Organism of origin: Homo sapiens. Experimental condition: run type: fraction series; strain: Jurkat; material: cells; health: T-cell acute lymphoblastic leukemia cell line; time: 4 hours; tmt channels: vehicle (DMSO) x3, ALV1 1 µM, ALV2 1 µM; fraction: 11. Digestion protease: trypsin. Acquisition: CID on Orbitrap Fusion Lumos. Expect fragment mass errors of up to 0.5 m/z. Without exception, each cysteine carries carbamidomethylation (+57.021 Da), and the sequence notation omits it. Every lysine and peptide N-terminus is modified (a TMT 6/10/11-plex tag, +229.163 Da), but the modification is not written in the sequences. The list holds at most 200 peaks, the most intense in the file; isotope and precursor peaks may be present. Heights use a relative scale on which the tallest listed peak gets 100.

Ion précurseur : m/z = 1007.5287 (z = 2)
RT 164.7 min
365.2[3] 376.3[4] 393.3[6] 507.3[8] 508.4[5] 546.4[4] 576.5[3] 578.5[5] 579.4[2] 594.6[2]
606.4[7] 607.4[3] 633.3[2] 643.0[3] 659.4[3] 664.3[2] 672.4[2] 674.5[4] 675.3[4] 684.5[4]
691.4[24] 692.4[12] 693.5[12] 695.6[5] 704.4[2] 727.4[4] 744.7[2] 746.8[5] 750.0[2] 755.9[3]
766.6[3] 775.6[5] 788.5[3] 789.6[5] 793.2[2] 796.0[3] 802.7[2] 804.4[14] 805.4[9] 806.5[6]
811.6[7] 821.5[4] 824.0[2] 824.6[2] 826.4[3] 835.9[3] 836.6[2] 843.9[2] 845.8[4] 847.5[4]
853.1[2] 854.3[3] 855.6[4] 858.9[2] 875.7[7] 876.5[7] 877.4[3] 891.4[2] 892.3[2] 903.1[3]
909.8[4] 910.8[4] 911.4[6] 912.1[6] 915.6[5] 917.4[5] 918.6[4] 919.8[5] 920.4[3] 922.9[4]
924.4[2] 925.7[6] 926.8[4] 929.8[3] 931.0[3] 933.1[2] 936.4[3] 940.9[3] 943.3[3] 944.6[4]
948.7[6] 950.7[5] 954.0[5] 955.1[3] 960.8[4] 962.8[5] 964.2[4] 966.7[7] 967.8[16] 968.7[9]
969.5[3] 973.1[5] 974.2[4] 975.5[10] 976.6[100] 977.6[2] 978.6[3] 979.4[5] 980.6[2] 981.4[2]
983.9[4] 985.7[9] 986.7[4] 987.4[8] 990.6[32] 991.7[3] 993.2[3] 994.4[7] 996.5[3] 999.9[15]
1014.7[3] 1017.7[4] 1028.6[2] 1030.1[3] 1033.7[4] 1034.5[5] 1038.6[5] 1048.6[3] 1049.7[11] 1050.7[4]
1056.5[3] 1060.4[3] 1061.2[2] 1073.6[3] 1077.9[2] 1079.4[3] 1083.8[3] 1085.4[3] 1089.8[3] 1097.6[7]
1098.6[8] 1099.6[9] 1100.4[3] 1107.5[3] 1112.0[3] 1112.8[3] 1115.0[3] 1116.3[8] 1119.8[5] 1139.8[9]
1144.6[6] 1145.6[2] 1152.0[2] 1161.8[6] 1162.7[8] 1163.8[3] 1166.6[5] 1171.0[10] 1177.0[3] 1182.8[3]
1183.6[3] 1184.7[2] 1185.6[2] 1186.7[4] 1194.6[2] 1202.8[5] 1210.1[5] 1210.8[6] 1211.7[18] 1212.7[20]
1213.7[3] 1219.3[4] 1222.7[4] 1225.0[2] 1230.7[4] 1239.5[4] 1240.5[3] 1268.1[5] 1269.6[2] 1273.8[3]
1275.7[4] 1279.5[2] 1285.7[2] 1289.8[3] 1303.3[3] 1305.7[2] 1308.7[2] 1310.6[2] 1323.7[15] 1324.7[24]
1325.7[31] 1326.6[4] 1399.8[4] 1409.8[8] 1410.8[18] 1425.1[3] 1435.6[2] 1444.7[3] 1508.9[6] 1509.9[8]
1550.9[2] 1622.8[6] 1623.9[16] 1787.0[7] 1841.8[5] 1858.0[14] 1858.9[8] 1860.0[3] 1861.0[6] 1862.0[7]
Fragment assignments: b1 393.3 | b2 507.3 | a3 578.5 | b3 606.4 | b3 M+1 607.4 | y5 691.4 | y5 M+1 692.4 | b4 693.5 | y6 804.4 | y6 M+1 805.4 | b6 966.7 | y8 1048.6 | b7 1097.6 | b9-H2O 1305.7 | b9 1323.7
Best hit: YNVSCIMILPQYQR - 90%
PTMs: only the fixed ones
Chemical formula: C87[13C]4H145N22[15N]O24S2
Intensity explained: 12%
Source protein: Histone acetyltransferase KAT6A (KAT6A, Q92794)
Position in protein: 642-655
Order not fixed by the main ion series: C5-I6, P10-R14